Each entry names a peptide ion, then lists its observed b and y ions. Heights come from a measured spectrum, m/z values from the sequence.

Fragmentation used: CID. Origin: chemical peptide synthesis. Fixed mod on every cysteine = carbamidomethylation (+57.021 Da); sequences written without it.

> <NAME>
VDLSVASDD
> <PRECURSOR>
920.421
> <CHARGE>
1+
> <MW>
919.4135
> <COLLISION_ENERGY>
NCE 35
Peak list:
328.1867 -- 3 (b3+),
336.1038 -- 3 (y3+),
407.1409 -- 7 (y4+),
415.2187 -- 12 (b4+),
506.2093 -- 25 (y5+),
514.2871 -- 50 (b5+),
585.3243 -- 48 (b6+),
593.2413 -- 17 (y6+),
672.3563 -- 16 (b7+),
706.3254 -- 20 (y7+),
787.3832 -- 100 (b8+),
821.3523 -- 2 (y8+)

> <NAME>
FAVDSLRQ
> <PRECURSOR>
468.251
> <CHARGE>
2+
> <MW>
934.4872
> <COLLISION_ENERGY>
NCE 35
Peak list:
147.0764 -- 7 (y1+),
219.1128 -- 65 (b2+),
303.1775 -- 11 (y2+),
318.1812 -- 18 (b3+),
359.1981 -- 15 (y6++),
394.7167 -- 1 (y7++),
395.2163 -- 5 (b7++),
416.2616 -- 12 (y3+),
433.2082 -- 14 (b4+),
503.2936 -- 27 (y4+),
520.2402 -- 4 (b5+),
618.3206 -- 80 (y5+),
633.3243 -- 4 (b6+),
717.3890 -- 100 (y6+),
788.4261 -- 9 (y7+),
789.4254 -- 31 (b7+)

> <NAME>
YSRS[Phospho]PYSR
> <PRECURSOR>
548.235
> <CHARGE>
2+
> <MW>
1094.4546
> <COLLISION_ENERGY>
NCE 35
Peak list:
175.1190 -- 3 (y1+),
261.6372 -- 3 (y4++),
262.1510 -- 6 (y2+),
345.1364 -- 2 (y5++),
407.2037 -- 9 (b3+),
417.6628 -- 2 (b6++),
423.1869 -- 7 (y6++),
425.2143 -- 4 (y3+),
461.1787 -- 4 (b7++),
466.7029 -- 11 (y7++),
522.2671 -- 100 (y4+),
574.2021 -- 17 (b4+),
671.2549 -- 8 (b5+),
689.2654 -- 5 (y5+),
834.3182 -- 3 (b6+),
921.3502 -- 2 (b7+),
932.3986 -- 2 (y7+)

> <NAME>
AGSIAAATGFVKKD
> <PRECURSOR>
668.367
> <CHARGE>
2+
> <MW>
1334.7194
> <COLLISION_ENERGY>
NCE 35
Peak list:
216.0979 -- 4 (b3+),
262.1397 -- 24 (y2+),
329.1819 -- 5 (b4+),
390.2347 -- 25 (y3+),
397.7240 -- 4 (y7++),
400.2191 -- 9 (b5+),
433.2425 -- 2 (y8++),
468.7611 -- 5 (y9++),
471.2562 -- 7 (b6+),
489.3031 -- 15 (y4+),
504.2797 -- 19 (y10++),
537.8007 -- 2 (b12++),
542.2933 -- 7 (b7+),
560.8217 -- 27 (y11++),
601.8482 -- 20 (b13++),
604.3377 -- 28 (y12++),
632.8484 -- 16 (y13++),
636.3715 -- 20 (y5+),
643.3409 -- 7 (b8+),
693.3930 -- 48 (y6+),
700.3624 -- 4 (b9+),
794.4407 -- 64 (y7+),
847.4308 -- 18 (b10+),
865.4778 -- 90 (y8+),
936.5149 -- 100 (y9+),
946.4993 -- 24 (b11+),
1007.5520 -- 90 (y10+),
1074.5942 -- 17 (b12+),
1120.6361 -- 4 (y11+)

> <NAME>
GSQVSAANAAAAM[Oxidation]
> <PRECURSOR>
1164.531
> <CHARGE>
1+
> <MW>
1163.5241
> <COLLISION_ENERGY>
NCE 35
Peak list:
450.2017 -- 2 (y5+),
530.2569 -- 2 (b6+),
564.2446 -- 9 (y6+),
601.2940 -- 5 (b7+),
635.2817 -- 13 (y7+),
706.3188 -- 7 (y8+),
715.3369 -- 7 (b8+),
786.3741 -- 21 (b9+),
793.3509 -- 16 (y9+),
857.4112 -- 45 (b10+),
892.4193 -- 9 (y10+),
928.4483 -- 67 (b11+),
999.4854 -- 100 (b12+),
1020.4778 -- 4 (y11+)

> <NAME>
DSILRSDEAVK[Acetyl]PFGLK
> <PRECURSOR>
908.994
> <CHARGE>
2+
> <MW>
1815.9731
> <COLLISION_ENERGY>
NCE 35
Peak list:
317.2183 -- 4 (y3+),
429.2344 -- 1 (b4+),
464.2867 -- 3 (y4+),
494.2407 -- 1 (b9++),
543.7749 -- 5 (b10++),
561.3395 -- 55 (y5+),
585.3355 -- 8 (b5+),
628.8277 -- 3 (b11++),
672.3675 -- 5 (b6+),
694.8802 -- 3 (y12++),
731.4450 -- 22 (y6+),
750.8883 -- 2 (b13++),
751.4223 -- 5 (y13++),
779.3990 -- 7 (b14++),
787.3945 -- 31 (b7+),
807.9643 -- 2 (y14++),
830.5134 -- 9 (y7+),
835.9410 -- 14 (b15++),
851.4803 -- 87 (y15++),
901.5505 -- 10 (y8+),
916.4371 -- 7 (b8+),
987.4742 -- 7 (b9+),
1030.5931 -- 26 (y9+),
1086.5426 -- 32 (b10+),
1145.6201 -- 2 (y10+),
1232.6521 -- 18 (y11+),
1256.6481 -- 100 (b11+),
1388.7533 -- 2 (y12+),
1500.7693 -- 9 (b13+),
1501.8373 -- 2 (y13+),
1557.7908 -- 7 (b14+),
1670.8748 -- 8 (b15+)

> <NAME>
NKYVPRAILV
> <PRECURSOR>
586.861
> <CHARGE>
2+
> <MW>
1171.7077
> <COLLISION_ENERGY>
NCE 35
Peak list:
231.1703 -- 5 (y2+),
243.1452 -- 18 (b2+),
286.2000 -- 1 (y5++),
301.6685 -- 4 (b5++),
334.7263 -- 3 (y6++),
344.2544 -- 2 (y3+),
379.7190 -- 2 (b6++),
384.2605 -- 2 (y7++),
406.2085 -- 24 (b3+),
415.2915 -- 4 (y4+),
465.7922 -- 4 (y8++),
471.7796 -- 22 (b8++),
505.2769 -- 38 (b4+),
528.3217 -- 66 (b9++),
529.8397 -- 44 (y9++),
571.3926 -- 13 (y5+),
602.3297 -- 4 (b5+),
668.4454 -- 74 (y6+),
758.4308 -- 30 (b6+),
767.5138 -- 65 (y7+),
829.4679 -- 9 (b7+),
930.5771 -- 100 (y8+),
942.5519 -- 10 (b8+),
1055.6360 -- 2 (b9+)

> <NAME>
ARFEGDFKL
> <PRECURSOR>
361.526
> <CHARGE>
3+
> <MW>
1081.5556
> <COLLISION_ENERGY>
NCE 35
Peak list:
132.1019 -- 8 (y1+),
188.1106 -- 2 (b3++),
204.1363 -- 12 (y3++),
228.1455 -- 39 (b2+),
252.6319 -- 65 (b4++),
260.1969 -- 12 (y2+),
261.6497 -- 31 (y4++),
281.1426 -- 46 (b5++),
290.1605 -- 46 (y5++),
338.6561 -- 57 (b6++),
375.2139 -- 16 (b3+),
407.2653 -- 100 (y3+),
428.2160 -- 24 (y7++),
476.2378 -- 9 (b8++),
504.2565 -- 44 (b4+),
506.2665 -- 7 (y8++),
522.2922 -- 46 (y4+),
561.2780 -- 17 (b5+),
579.3137 -- 54 (y5+),
676.3049 -- 3 (b6+),
823.3734 -- 3 (b7+)

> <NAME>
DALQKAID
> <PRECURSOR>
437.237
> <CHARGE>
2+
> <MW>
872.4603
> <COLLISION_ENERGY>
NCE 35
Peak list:
134.0448 -- 20 (y1+),
187.0713 -- 20 (b2+),
247.1288 -- 14 (y2+),
287.6634 -- 2 (y5++),
300.1554 -- 25 (b3+),
314.1767 -- 5 (b6++),
318.1660 -- 3 (y3+),
344.2054 -- 49 (y6++),
370.7187 -- 51 (b7++),
379.7240 -- 2 (y7++),
428.2140 -- 94 (b4+),
446.2609 -- 20 (y4+),
556.3090 -- 8 (b5+),
574.3195 -- 62 (y5+),
627.3461 -- 43 (b6+),
687.4036 -- 29 (y6+),
740.4301 -- 100 (b7+)

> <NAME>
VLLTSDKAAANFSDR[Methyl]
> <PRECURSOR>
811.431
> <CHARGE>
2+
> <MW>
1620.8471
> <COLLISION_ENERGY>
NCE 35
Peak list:
304.1616 -- 7 (y2+),
326.2438 -- 6 (b3+),
379.2263 -- 2 (b7++),
391.1936 -- 40 (y3+),
397.6932 -- 3 (y7++),
427.2915 -- 8 (b4+),
485.7820 -- 2 (b10++),
497.2592 -- 8 (y9++),
514.3235 -- 1 (b5+),
538.2620 -- 9 (y4+),
542.8035 -- 2 (b11++),
554.7727 -- 3 (y10++),
598.2888 -- 11 (y11++),
616.3377 -- 4 (b12++),
629.3505 -- 13 (b6+),
648.8126 -- 37 (y12++),
652.3049 -- 24 (y5+),
705.3546 -- 60 (y13++),
723.3420 -- 42 (y6+),
757.4454 -- 9 (b7+),
761.8966 -- 30 (y14++),
794.3792 -- 74 (y7+),
828.4825 -- 21 (b8+),
865.4163 -- 100 (y8+),
899.5197 -- 15 (b9+),
970.5568 -- 11 (b10+),
993.5112 -- 52 (y9+),
1084.5997 -- 4 (b11+),
1108.5382 -- 27 (y10+),
1195.5702 -- 35 (y11+),
1231.6681 -- 15 (b12+),
1296.6179 -- 24 (y12+),
1318.7002 -- 3 (b13+),
1409.7019 -- 7 (y13+),
1433.7271 -- 21 (b14+)

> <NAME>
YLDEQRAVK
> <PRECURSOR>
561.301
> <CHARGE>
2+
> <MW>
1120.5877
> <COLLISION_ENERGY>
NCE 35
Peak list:
246.1812 -- 5 (y2+),
277.1547 -- 27 (b2+),
301.1927 -- 5 (y5++),
317.2183 -- 4 (y3+),
365.7140 -- 16 (y6++),
392.1816 -- 34 (b3+),
403.1956 -- 5 (b6++),
423.2274 -- 55 (y7++),
438.7141 -- 19 (b7++),
473.3195 -- 14 (y4+),
479.7694 -- 66 (y8++),
488.2484 -- 10 (b8++),
521.2242 -- 16 (b4+),
601.3780 -- 34 (y5+),
649.2828 -- 3 (b5+),
730.4206 -- 47 (y6+),
805.3839 -- 7 (b6+),
845.4476 -- 100 (y7+),
876.4210 -- 23 (b7+),
958.5316 -- 8 (y8+),
975.4894 -- 70 (b8+)

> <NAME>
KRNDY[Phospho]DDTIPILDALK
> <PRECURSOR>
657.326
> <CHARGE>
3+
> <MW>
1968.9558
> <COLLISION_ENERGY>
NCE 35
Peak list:
331.2340 -- 2 (y3+),
385.2445 -- 31 (y7++),
436.6685 -- 3 (b6++),
441.7866 -- 3 (y8++),
446.2609 -- 1 (y4+),
492.3104 -- 2 (y9++),
494.1820 -- 8 (b7++),
514.2732 -- 4 (b4+),
544.7059 -- 22 (b8++),
549.8239 -- 1 (y10++),
559.3450 -- 7 (y5+),
601.2479 -- 100 (b9++),
607.3373 -- 7 (y11++),
649.7743 -- 1 (b10++),
672.4291 -- 4 (y6+),
706.3163 -- 2 (b11++),
728.8522 -- 1 (y12++),
757.3029 -- 1 (b5+),
762.8583 -- 3 (b12++),
769.4818 -- 82 (y7+),
786.3657 -- 1 (y13++),
820.3718 -- 1 (b13++),
843.3871 -- 3 (y14++),
855.8904 -- 2 (b14++),
872.3298 -- 2 (b6+),
882.5659 -- 3 (y8+),
912.4324 -- 5 (b15++),
921.4377 -- 5 (y15++),
983.6136 -- 2 (y9+),
1088.4044 -- 2 (b8+),
1201.4885 -- 8 (b9+)

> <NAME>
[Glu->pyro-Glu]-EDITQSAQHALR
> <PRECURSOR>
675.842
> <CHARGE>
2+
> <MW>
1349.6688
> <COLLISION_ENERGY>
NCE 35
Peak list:
227.0663 -- 1 (b2+),
288.2030 -- 10 (y2+),
340.1503 -- 12 (b3+),
348.2010 -- 1 (y6++),
359.2401 -- 23 (y3+),
391.7170 -- 4 (y7++),
441.1980 -- 41 (b4+),
455.7463 -- 7 (y8++),
496.2990 -- 58 (y4+),
506.2701 -- 37 (y9++),
532.2438 -- 1 (b10++),
562.8122 -- 37 (y10++),
569.2566 -- 9 (b5+),
588.7858 -- 5 (b11++),
620.3256 -- 4 (y11++),
624.3576 -- 40 (y5+),
656.2886 -- 14 (b6+),
695.3947 -- 38 (y6+),
727.3257 -- 2 (b7+),
782.4268 -- 100 (y7+),
855.3843 -- 1 (b8+),
910.4854 -- 25 (y8+),
992.4432 -- 14 (b9+),
1011.5330 -- 7 (y9+),
1063.4803 -- 12 (b10+),
1124.6171 -- 2 (y10+),
1176.5643 -- 16 (b11+)

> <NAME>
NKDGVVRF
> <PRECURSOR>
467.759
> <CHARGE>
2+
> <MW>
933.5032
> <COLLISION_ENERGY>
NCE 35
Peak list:
166.0863 -- 17 (y1+),
208.1004 -- 4 (b4++),
243.1452 -- 17 (b2+),
257.6346 -- 3 (b5++),
307.1689 -- 7 (b6++),
322.1874 -- 9 (y2+),
346.6899 -- 2 (y6++),
358.1721 -- 20 (b3+),
385.2194 -- 66 (b7++),
410.7374 -- 26 (y7++),
421.2558 -- 17 (y3+),
514.2620 -- 6 (b5+),
520.3242 -- 3 (y4+),
577.3456 -- 51 (y5+),
613.3304 -- 3 (b6+),
692.3726 -- 100 (y6+),
769.4315 -- 11 (b7+)